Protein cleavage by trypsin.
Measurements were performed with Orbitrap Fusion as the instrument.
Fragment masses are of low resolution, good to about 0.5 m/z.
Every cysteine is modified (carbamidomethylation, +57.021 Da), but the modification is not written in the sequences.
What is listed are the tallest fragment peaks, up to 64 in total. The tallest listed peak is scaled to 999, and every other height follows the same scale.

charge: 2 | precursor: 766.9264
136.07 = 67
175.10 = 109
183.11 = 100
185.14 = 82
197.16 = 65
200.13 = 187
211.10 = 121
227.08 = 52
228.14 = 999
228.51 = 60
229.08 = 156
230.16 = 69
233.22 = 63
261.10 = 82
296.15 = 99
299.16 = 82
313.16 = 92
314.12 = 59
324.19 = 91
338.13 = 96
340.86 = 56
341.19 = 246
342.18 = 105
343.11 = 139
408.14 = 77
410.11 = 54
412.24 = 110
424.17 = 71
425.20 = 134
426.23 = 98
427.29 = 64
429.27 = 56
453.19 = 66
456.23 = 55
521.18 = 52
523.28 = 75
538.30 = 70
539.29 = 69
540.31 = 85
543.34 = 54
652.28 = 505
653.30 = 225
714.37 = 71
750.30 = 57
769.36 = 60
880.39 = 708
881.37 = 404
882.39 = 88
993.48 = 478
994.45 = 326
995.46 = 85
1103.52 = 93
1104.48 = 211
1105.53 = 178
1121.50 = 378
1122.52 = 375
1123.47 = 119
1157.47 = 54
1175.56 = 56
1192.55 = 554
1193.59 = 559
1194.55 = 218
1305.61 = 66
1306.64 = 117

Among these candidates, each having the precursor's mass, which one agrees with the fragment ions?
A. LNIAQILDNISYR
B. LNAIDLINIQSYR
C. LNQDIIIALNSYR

A
Count of matched b and y ions: 15 for A, 9 for B and 10 for C.

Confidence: 99%
Fragment assignments:
y1 175.10
y2 338.13
y3 425.20
y4 538.30
y5 652.28
y7 880.39
y8 993.48
y9 1121.50
y10 1192.55
y11 1305.61
b2 228.14
b3 341.19
b4 412.24
b5 540.31
y3-NH3 408.14
y4-NH3 521.18
y6-NH3 750.30
y9-H2O 1103.52
y9-NH3 1104.48
y10-NH3 1175.56
b2-NH3 211.10
b3-NH3 324.19
b5-NH3 523.28
a2 200.13
a3 313.16
immonium Y 136.07
y8 isotope 994.45
y9-NH3 isotope 1105.53